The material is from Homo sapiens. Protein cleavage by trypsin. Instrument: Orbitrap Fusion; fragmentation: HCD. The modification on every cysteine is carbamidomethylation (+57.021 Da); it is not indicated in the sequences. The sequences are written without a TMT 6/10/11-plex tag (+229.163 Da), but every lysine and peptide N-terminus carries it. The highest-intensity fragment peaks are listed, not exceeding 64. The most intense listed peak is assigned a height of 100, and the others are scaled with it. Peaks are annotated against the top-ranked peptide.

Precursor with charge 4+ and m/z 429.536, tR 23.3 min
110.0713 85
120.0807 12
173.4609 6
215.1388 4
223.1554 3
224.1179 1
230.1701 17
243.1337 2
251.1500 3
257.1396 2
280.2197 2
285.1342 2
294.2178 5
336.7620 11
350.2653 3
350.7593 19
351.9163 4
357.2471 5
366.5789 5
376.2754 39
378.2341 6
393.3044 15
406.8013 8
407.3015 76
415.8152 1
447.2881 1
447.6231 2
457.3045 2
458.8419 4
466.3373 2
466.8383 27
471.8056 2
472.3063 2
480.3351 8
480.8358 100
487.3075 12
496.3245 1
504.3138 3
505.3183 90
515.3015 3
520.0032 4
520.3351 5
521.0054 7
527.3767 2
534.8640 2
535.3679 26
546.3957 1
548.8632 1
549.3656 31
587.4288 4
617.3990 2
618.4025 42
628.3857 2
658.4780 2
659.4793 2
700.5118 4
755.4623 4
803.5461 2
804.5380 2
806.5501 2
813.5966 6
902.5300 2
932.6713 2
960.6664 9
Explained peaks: [(110.0713, "imm H"), (120.0807, "imm F"), (215.1388, "internal LE-CO"), (223.1554, "internal HL-CO"), (230.1701, "tag ion"), (243.1337, "internal LE"), (251.1500, "internal HL"), (257.1396, "internal FH-CO"), (285.1342, "internal FH"), (294.2178, "b1++"), (350.7593, "b2++"), (366.5789, "b5+++"), (376.2754, "y1"), (378.2341, "y4++"), (407.3015, "b3++"), (447.2881, "b7+++"), (447.6231, "b7+++ M+1"), (480.8358, "b4++"), (487.3075, "y2-H2O"), (505.3183, "y2"), (549.3656, "b5++"), (587.4288, "b1"), (618.4025, "y3"), (700.5118, "b2"), (755.4623, "y4"), (813.5966, "b3"), (902.5300, "y5"), (932.6713, "a4"), (960.6664, "b4")]
Best match: KIIFHLEK (confidence 99%)
Chemical formula: C74[13C]12H142N15[15N]3O17; Monoisotopic mass: 1714.1114 Da; Bonds covered: 7 of 7; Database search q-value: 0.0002; Observed mass: 1714.115 Da; Order not fixed by the main ion series: none